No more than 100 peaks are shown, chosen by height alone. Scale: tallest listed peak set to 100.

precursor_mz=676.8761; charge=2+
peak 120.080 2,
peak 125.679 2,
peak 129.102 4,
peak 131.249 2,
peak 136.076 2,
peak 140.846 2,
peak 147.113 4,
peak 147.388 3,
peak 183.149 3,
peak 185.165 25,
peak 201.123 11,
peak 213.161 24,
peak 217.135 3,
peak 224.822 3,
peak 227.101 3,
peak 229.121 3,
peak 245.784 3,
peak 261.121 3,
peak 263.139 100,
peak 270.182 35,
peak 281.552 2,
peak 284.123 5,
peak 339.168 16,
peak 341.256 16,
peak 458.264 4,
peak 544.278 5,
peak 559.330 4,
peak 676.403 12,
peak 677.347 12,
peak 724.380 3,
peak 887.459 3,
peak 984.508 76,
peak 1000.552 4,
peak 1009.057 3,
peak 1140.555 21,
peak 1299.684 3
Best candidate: VLGVPYTTVFEK - 0.99
Modified residues: none; Calculated monoisotopic mass: 1351.7388 Da; Mass error: -0.8 ppm; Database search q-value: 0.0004; Order taken from the database: V1-L2, T7-E11
Identified fragments: 147.11 is y1, 724.38 is y6, 887.46 is y7, 984.51 is y8, 213.16 is b2, 270.18 is b3, 129.10 is y1-18, 185.17 is a2, 201.12 is internal TV, 120.08 is imm. F, 136.08 is imm. Y

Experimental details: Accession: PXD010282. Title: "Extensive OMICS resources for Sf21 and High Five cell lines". The study's record names Spodoptera frugiperda and Trichoplusia ni. Sample details: strain: High Five; material: cells; extract: tryptic peptides, high pH reversed-phase prefractionated; method: MaxQuant Andromeda peak list, HCD FTMS. Digest: trypsin. Fragments with a clear isotope pattern were recalculated as singly charged ions.